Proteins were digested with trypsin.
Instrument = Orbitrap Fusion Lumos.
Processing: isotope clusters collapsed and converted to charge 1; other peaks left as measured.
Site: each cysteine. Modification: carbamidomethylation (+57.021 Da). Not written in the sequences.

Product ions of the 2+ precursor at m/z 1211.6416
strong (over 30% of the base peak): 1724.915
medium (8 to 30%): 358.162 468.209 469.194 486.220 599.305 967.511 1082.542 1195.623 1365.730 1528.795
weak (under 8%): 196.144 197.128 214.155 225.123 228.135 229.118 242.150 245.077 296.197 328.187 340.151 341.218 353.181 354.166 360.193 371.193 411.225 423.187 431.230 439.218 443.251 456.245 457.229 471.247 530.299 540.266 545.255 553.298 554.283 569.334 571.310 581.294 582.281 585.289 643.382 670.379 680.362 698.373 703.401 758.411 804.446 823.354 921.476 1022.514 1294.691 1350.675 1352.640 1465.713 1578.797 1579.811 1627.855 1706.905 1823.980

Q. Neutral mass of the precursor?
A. 2421.269 Da, i.e. (m/z − 1.00728) × 2.

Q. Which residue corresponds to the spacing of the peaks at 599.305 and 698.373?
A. The spacing comes out at 99.068. That corresponds to valine (V), residue mass 99.068.

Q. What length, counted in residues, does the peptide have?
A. It contains 21 residues.

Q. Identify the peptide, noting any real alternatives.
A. {"QIEDLVPVYAVLDYTNSEIIK": "99%"}

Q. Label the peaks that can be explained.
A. 197.13 internal VP, 214.16 a2, 225.12 b2-NH3, 229.12 internal DL, 242.15 b2, 245.08 internal ED, 296.20 internal VPV, 328.19 internal DLV, 340.15 internal IED-H2O, 353.18 b3-H2O, 354.17 b3-NH3, 358.16 internal IED, 360.19 internal PVY, 371.19 b3, 431.23 internal PVYA, 443.25 internal SEII, 457.23 internal EDLV, 468.21 b4-H2O, 469.19 b4-NH3, 471.25 internal IEDL, 486.22 b4, 530.30 internal PVYAV, 571.31 a5, 581.29 b5-H2O, 582.28 b5-NH3, 599.31 b5, 643.38 internal PVYAVL, 670.38 a6, 680.36 b6-H2O, 698.37 b6, 703.40 y6, 804.45 y7, 967.51 y8, 1082.54 y9, 1195.62 y10, 1294.69 y11, 1365.73 y12, 1528.80 y13, 1627.86 y14, 1706.91 y15-H2O, 1724.92 y15, 1823.98 y16

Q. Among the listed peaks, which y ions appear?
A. y6, y7, y8, y9, y10, y11, y12, y13, y14, y15 and y16.

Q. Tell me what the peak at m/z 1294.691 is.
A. m/z 1294.691: y11, the last 11 residues (VLDYTNSEIIK), charge 1+.

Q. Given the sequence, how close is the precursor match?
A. Theoretical m/z = 1211.6412, thus error = +0.3 ppm.